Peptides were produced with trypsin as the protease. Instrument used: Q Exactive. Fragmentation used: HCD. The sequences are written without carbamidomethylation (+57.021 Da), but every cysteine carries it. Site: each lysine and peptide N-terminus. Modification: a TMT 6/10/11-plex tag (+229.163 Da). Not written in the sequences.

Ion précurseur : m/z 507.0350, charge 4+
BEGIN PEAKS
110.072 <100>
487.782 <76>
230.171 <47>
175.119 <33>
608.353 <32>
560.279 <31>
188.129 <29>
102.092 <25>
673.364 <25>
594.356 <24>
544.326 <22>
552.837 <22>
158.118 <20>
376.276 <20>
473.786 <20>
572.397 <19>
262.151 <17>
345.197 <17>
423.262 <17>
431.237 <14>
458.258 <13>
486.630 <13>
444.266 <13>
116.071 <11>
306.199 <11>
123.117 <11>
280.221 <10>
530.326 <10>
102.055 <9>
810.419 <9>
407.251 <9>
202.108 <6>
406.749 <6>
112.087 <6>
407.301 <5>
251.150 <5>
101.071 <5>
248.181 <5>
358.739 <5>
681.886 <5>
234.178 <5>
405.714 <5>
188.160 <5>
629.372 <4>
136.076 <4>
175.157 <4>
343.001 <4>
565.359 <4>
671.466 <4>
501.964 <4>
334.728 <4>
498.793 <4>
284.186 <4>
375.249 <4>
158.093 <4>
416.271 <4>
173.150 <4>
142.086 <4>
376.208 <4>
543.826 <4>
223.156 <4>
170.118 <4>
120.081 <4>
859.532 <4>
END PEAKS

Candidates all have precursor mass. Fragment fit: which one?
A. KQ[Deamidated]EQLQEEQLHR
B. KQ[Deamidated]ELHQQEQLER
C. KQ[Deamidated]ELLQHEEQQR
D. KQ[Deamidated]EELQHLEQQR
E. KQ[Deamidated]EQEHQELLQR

(D)

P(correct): 0.99
Fragment matches: imm. Q (101.071); imm. E (102.055); imm. H (110.072); imm. R-NH3 (112.087); y1-NH3 (158.093); y1 (175.119); internal-HL-CO (223.156); whole tag (230.171); internal-HL (251.150); b2++ (358.739); y6++ (405.714); b3++ (423.262); y3 (431.237); b4++ (487.782); b5++ (544.326); y4 (560.279); b6++ (608.353); y5 (673.364); y6 (810.419)